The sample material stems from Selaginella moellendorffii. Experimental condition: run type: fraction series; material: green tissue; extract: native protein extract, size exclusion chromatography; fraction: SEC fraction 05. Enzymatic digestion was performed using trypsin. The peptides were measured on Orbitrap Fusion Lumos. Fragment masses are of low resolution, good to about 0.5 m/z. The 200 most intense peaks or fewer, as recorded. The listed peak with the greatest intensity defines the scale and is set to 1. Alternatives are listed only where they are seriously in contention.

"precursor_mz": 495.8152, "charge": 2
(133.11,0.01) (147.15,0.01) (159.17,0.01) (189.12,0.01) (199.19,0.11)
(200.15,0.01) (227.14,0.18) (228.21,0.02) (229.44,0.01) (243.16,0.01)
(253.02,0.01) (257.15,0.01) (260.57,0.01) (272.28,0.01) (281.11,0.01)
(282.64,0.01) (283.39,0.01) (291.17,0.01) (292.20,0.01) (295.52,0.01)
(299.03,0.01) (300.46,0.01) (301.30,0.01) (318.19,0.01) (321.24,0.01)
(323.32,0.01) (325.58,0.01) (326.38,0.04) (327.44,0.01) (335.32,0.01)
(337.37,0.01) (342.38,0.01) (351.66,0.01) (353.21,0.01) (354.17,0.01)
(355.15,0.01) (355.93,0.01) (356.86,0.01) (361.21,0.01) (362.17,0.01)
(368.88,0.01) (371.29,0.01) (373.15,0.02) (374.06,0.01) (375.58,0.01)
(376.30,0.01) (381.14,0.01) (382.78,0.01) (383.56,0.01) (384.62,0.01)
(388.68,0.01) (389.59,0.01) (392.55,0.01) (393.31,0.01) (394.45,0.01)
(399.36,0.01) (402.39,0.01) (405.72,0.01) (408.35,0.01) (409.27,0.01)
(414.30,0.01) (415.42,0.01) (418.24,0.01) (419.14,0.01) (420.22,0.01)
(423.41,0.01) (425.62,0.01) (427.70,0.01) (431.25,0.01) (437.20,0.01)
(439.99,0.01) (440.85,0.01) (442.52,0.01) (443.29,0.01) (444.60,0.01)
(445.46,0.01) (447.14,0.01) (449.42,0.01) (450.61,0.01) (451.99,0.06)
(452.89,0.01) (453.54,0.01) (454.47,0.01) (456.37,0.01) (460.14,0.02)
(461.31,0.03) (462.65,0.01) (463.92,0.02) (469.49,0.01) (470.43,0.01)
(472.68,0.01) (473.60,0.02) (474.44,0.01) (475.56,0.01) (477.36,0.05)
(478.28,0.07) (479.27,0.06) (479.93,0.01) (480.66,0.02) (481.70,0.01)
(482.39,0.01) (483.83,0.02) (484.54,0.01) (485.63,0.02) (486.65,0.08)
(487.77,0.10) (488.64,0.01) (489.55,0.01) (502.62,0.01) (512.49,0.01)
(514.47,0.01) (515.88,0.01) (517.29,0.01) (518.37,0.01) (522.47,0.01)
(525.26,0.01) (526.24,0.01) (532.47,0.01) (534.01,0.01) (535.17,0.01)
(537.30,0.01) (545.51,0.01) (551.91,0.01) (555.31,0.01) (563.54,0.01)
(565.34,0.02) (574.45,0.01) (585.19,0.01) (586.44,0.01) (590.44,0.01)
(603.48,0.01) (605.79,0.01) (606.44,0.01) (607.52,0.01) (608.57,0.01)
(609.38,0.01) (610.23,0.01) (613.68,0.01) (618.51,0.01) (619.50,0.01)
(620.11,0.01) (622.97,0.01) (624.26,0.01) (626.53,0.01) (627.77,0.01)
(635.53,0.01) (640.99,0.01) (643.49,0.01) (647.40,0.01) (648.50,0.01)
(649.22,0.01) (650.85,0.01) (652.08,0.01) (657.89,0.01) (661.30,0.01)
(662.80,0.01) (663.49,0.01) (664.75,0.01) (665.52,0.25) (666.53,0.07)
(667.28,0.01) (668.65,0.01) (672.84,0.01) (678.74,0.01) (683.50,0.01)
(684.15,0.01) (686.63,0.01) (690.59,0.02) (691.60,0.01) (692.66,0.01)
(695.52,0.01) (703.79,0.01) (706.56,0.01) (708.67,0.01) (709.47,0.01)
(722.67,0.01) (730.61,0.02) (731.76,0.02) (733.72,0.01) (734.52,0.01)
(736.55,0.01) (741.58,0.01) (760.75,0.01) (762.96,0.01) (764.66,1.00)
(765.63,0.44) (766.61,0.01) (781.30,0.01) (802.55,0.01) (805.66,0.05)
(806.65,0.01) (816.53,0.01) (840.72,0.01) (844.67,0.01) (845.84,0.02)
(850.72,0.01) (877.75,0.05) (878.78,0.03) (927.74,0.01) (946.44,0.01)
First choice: LLVYELLK
Match probability: 98%
PTMs: none
Elemental formula: C49H83N9O12
Calculated monoisotopic mass: 989.6161 Da
Share of listed intensity explained: 60%
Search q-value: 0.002
Precursor neutral mass: 989.616 Da
Stretches of unproven order: Y4-K8
Explained peaks: a2 (199.19) | b2 (227.14) | b3 (326.38) | a4 (461.31) | precursor-NH3²⁺ (487.77) | y5 (665.52) | y5 13C (666.53) | y6 (764.66) | y6 13C (765.63) | y7 (877.75) | y7 13C (878.78)